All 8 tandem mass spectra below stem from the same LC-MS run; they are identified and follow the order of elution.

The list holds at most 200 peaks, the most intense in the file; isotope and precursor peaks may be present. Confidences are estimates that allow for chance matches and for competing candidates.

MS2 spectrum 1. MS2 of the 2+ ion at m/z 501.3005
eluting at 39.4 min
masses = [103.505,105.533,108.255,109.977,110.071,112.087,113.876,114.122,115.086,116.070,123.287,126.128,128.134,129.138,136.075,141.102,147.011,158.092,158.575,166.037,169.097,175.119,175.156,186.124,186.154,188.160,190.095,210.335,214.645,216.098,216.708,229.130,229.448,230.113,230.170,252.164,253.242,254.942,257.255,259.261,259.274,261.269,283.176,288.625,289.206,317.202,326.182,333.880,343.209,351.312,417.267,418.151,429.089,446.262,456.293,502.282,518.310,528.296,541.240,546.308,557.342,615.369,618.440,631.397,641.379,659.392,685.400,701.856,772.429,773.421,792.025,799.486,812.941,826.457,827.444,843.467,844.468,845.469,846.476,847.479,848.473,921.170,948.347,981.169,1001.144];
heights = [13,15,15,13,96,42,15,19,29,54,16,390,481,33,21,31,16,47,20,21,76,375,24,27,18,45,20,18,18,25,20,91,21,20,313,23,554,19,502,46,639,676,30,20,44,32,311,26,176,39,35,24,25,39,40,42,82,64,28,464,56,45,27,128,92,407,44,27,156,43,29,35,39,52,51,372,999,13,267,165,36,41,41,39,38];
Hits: {"[+229.1629]-SQTLPAR": "95%"}
Molecular formula: C40[13C]4H77N12[15N]O13; Explained intensity: 39%
Explained peaks: [(112.087, "Imm-R-NH3"), (126.128, "tag reporter"), (128.134, "tag reporter"), (129.138, "tag reporter"), (158.092, "y1-NH3"), (175.119, "y1"), (229.130, "y2-NH3"), (230.170, "cleaved tag"), (289.206, "a1"), (317.202, "b1"), (326.182, "y3-NH3"), (343.209, "y3"), (417.267, "a2"), (456.293, "y4"), (518.310, "a3"), (528.296, "b3-H2O"), (546.308, "b3"), (557.342, "y5"), (631.397, "a4"), (641.379, "b4-H2O"), (659.392, "b4"), (685.400, "y6")]

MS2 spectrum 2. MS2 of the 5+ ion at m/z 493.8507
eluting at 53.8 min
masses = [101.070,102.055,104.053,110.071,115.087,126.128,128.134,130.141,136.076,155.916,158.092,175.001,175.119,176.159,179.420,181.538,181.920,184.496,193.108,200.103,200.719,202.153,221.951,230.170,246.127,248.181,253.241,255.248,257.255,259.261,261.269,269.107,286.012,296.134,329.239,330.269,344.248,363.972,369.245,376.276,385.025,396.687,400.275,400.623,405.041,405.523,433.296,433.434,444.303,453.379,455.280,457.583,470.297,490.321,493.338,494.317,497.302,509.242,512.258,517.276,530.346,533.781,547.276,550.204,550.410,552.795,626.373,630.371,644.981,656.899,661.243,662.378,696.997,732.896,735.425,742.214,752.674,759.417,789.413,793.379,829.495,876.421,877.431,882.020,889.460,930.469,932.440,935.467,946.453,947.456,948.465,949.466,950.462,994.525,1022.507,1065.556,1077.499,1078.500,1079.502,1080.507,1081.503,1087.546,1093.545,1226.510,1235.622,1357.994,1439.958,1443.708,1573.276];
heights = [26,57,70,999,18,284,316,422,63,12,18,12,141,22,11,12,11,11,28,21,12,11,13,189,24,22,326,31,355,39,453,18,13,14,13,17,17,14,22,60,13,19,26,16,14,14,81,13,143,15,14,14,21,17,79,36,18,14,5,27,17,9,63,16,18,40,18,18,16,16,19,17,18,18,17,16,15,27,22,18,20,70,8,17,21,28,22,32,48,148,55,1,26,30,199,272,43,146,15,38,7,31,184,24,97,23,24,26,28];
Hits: {"[+229.1629]-RQYEESAHMAQEEK[+229.1629]DR": "90%"}
Molecular formula: C97[13C]8H167N29[15N]2O35S; Explained intensity: 53%
Explained peaks: [(101.070, "Imm-Q"), (102.055, "Imm-E"), (104.053, "Imm-M"), (110.071, "Imm-H"), (126.128, "tag reporter"), (128.134, "tag reporter"), (130.141, "tag reporter"), (136.076, "Imm-Y"), (158.092, "y1-NH3"), (175.119, "y1"), (230.170, "cleaved tag"), (296.134, "int. SAH"), (497.302, "b2-NH3"), (517.276, "y6(2+)"), (547.276, "b7(2+)"), (552.795, "y7(2+)"), (630.371, "y3-NH3"), (759.417, "y4-NH3"), (789.413, "b4-NH3"), (935.467, "b5"), (1022.507, "b6"), (1065.556, "a7"), (1087.546, "y7-NH3"), (1093.545, "b7"), (1235.622, "y8"), (1443.708, "y10")]

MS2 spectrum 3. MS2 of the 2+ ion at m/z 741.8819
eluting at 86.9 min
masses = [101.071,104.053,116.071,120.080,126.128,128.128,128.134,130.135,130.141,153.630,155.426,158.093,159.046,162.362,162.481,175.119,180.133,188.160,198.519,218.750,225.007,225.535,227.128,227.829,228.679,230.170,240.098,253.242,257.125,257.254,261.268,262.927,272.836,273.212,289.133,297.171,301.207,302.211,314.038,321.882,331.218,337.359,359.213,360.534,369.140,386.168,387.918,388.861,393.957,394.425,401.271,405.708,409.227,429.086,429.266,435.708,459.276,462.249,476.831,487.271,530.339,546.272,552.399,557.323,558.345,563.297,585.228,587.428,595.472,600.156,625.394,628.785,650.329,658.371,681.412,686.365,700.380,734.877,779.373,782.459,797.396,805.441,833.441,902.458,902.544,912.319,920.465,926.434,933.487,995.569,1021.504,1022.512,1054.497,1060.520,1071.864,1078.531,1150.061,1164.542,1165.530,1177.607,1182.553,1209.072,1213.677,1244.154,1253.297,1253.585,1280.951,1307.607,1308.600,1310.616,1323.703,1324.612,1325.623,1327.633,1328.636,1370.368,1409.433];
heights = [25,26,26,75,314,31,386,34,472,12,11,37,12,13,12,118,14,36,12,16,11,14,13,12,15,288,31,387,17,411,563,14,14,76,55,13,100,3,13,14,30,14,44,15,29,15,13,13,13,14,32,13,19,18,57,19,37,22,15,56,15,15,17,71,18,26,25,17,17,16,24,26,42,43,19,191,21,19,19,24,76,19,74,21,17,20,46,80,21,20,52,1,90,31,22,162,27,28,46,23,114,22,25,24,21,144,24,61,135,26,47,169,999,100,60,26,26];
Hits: {"[+229.1629]-AQQEFSTGVMR": "99%"}
Molecular formula: C60[13C]4H104N17[15N]O20S; Explained intensity: 44%
Explained peaks: [(101.071, "Imm-Q"), (104.053, "Imm-M"), (120.080, "Imm-F"), (126.128, "tag reporter"), (128.128, "tag reporter"), (128.134, "tag reporter"), (130.135, "tag reporter"), (130.141, "tag reporter"), (158.093, "y1-NH3"), (175.119, "y1"), (230.170, "cleaved tag"), (273.212, "a1"), (289.133, "y2-NH3"), (301.207, "b1"), (302.211, "b1 13C"), (386.168, "int. QQE"), (401.271, "a2"), (429.266, "b2"), (462.249, "y4"), (546.272, "y5-NH3"), (557.323, "b3"), (563.297, "y5"), (650.329, "y6"), (658.371, "a4"), (686.365, "b4"), (797.396, "y7"), (805.441, "a5"), (833.441, "b5"), (902.458, "b6-H2O"), (920.465, "b6"), (926.434, "y8"), (1021.504, "b7"), (1022.512, "b7 13C"), (1054.497, "y9"), (1060.520, "b8-H2O"), (1078.531, "b8"), (1164.542, "y10-H2O"), (1165.530, "y10-NH3"), (1177.607, "b9"), (1182.553, "y10")]

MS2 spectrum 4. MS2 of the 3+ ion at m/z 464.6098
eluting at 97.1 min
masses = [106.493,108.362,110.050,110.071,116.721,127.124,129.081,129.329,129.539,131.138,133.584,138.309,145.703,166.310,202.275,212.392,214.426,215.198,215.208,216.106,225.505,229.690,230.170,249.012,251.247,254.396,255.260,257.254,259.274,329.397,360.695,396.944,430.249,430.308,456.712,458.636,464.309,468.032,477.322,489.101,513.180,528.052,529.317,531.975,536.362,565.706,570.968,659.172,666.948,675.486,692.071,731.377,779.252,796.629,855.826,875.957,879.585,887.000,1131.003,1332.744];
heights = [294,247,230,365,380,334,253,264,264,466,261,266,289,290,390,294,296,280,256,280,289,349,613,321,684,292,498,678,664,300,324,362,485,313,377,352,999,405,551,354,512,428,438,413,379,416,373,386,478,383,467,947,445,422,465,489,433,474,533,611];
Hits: {"[+229.1629]-AEVSDALTK[+229.1629]": "90%"}
Molecular formula: C55[13C]8H108N12[15N]2O20; Explained intensity: 16%
Explained peaks: [(127.124, "tag reporter"), (131.138, "tag reporter"), (230.170, "cleaved tag"), (430.249, "b2"), (477.322, "y2"), (529.317, "b3"), (731.377, "b5")]

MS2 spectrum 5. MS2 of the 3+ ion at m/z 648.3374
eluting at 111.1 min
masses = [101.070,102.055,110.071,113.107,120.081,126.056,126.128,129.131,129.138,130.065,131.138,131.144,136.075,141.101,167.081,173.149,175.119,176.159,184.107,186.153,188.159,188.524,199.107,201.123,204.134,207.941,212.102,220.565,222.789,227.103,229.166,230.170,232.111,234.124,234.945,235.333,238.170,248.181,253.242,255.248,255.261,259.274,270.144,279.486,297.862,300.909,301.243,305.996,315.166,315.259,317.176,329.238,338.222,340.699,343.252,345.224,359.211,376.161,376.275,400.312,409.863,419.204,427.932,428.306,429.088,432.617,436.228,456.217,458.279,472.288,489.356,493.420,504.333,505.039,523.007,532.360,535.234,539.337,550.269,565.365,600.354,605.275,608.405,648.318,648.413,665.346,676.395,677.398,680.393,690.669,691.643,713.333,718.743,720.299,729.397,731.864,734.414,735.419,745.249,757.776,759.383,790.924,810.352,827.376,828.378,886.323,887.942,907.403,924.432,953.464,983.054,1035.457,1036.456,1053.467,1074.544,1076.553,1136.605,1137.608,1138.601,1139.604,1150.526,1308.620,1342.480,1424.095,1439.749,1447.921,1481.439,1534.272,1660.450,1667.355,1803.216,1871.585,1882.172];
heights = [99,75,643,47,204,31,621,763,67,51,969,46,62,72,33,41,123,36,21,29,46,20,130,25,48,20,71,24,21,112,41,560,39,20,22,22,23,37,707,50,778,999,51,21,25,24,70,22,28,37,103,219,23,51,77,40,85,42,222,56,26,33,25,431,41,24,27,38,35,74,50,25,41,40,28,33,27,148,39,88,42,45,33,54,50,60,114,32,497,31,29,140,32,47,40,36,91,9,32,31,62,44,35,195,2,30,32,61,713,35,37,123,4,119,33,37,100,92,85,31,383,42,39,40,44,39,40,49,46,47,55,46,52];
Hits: {"[+229.1629]-VVHDLPEPNYNNFR": "99%"}
Molecular formula: C85[13C]4H132N23[15N]O25; Explained intensity: 51%
Explained peaks: [(102.055, "Imm-E"), (110.071, "Imm-H"), (120.081, "Imm-F"), (126.128, "tag reporter"), (129.131, "tag reporter"), (129.138, "tag reporter"), (131.138, "tag reporter"), (131.144, "tag reporter"), (136.075, "Imm-Y"), (175.119, "y1"), (230.170, "cleaved tag"), (301.243, "a1"), (329.238, "b1"), (340.699, "b4(2+)"), (376.161, "int. NNF"), (400.312, "a2"), (419.204, "y3-NH3"), (428.306, "b2"), (436.228, "y3"), (550.269, "y4"), (565.365, "b3"), (680.393, "b4"), (713.333, "y5"), (810.352, "y6-NH3"), (827.376, "y6"), (828.378, "y6 13C"), (907.403, "y7-NH3"), (924.432, "y7"), (1035.457, "y8-H2O"), (1036.456, "y8-H2O 13C"), (1053.467, "y8"), (1150.526, "y9")]

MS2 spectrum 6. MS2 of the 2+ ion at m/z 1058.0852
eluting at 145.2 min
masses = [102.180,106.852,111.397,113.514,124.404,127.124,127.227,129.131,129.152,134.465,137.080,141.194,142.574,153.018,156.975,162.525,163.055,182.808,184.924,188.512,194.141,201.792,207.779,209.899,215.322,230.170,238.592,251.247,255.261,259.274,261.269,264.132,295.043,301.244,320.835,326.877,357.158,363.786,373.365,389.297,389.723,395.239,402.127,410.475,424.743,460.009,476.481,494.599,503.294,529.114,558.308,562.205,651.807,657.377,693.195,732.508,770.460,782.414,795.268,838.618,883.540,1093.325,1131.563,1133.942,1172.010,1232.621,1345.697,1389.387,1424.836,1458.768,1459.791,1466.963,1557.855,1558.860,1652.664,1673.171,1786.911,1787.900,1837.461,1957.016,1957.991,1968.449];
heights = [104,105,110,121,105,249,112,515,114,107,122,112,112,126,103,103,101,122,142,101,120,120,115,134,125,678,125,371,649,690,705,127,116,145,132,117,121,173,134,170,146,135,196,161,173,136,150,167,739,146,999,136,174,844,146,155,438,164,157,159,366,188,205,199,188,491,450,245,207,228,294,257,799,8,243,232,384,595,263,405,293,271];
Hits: {"[+229.1629]-VNDVILTTGVQQDTGLGR": "90%"}
Molecular formula: C87[13C]4H156N25[15N]O31; Explained intensity: 40%
Explained peaks: [(127.124, "tag reporter"), (129.131, "tag reporter"), (230.170, "cleaved tag"), (301.244, "a1"), (503.294, "y5"), (558.308, "b3"), (657.377, "b4"), (770.460, "b5"), (883.540, "b6"), (1131.563, "y11"), (1232.621, "y12"), (1345.697, "y13"), (1458.768, "y14"), (1557.855, "y15"), (1558.860, "y15 13C"), (1786.911, "y17"), (1787.900, "y17 13C")]

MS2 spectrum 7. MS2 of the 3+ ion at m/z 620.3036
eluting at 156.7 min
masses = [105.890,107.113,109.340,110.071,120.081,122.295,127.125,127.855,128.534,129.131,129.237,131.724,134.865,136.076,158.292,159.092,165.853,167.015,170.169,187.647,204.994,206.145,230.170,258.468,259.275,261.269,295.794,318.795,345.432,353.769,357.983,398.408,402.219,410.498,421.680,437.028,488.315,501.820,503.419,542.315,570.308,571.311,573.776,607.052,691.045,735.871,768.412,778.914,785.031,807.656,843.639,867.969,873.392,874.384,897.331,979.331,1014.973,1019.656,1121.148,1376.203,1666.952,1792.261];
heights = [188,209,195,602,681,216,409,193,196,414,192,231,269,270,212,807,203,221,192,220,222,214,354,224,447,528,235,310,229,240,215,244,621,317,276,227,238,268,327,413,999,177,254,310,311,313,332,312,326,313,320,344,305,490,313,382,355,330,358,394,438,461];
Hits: {"[+229.1629]-GDPAPTFAWYYADR": "90%"}
Molecular formula: C85[13C]4H120N19[15N]O24; Explained intensity: 28%
Explained peaks: [(120.081, "Imm-F"), (127.125, "tag reporter"), (129.131, "tag reporter"), (136.076, "Imm-Y"), (159.092, "Imm-W"), (230.170, "cleaved tag"), (402.219, "b2"), (542.315, "a4"), (570.308, "b4"), (571.311, "b4 13C"), (768.412, "b6"), (873.392, "y6")]

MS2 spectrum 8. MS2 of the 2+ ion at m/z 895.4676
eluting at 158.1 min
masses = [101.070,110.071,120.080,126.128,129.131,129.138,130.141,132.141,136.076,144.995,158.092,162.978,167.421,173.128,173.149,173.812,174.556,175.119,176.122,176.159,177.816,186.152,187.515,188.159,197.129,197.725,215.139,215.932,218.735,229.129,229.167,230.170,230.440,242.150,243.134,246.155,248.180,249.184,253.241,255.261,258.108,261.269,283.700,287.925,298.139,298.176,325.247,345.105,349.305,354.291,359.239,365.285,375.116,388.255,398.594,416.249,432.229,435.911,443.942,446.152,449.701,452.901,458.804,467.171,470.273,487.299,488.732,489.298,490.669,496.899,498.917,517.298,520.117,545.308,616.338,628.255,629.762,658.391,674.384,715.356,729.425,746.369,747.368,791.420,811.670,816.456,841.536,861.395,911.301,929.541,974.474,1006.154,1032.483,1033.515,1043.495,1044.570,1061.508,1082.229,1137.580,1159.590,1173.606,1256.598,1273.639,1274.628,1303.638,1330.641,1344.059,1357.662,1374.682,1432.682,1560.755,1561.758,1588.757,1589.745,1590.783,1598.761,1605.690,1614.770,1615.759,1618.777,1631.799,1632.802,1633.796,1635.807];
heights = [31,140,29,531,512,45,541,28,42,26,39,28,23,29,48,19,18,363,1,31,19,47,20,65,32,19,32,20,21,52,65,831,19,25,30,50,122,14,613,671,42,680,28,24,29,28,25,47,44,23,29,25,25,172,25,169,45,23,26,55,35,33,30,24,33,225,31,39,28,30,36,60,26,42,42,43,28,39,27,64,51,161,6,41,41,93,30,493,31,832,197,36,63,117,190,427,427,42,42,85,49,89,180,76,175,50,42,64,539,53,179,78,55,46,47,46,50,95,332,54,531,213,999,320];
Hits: {"[+229.1629]-WTNDDLSIEQLAR": "99%"}
Molecular formula: C75[13C]4H125N20[15N]O26; Explained intensity: 52%
Explained peaks: [(101.070, "Imm-Q"), (126.128, "tag reporter"), (129.131, "tag reporter"), (129.138, "tag reporter"), (130.141, "tag reporter"), (158.092, "y1-NH3"), (175.119, "y1"), (176.122, "y1 13C"), (215.139, "int. IE-CO"), (229.129, "y2-NH3"), (230.170, "cleaved tag"), (242.150, "int. QL"), (243.134, "int. IE"), (246.155, "y2"), (258.108, "int. EQ"), (345.105, "int. NDD"), (359.239, "y3"), (388.255, "a1"), (416.249, "b1"), (446.152, "int. TNDD"), (470.273, "y4-NH3"), (487.299, "y4"), (489.298, "a2"), (517.298, "b2"), (616.338, "y5"), (729.425, "y6"), (746.369, "b4"), (747.368, "b4 13C"), (816.456, "y7"), (861.395, "b5"), (929.541, "y8"), (974.474, "b6"), (1033.515, "a7"), (1043.495, "b7-H2O"), (1044.570, "y9"), (1061.508, "b7"), (1159.590, "y10"), (1256.598, "y11-NH3"), (1273.639, "y11"), (1303.638, "b9"), (1357.662, "y12-NH3"), (1374.682, "y12")]

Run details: Derived from Mytilus galloprovincialis. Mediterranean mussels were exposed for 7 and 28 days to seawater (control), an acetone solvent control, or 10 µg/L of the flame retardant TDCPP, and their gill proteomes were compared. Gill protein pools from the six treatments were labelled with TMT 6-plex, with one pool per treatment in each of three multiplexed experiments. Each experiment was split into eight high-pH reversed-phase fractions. Proteolysis was carried out with trypsin. The instrument was LTQ Orbitrap Elite.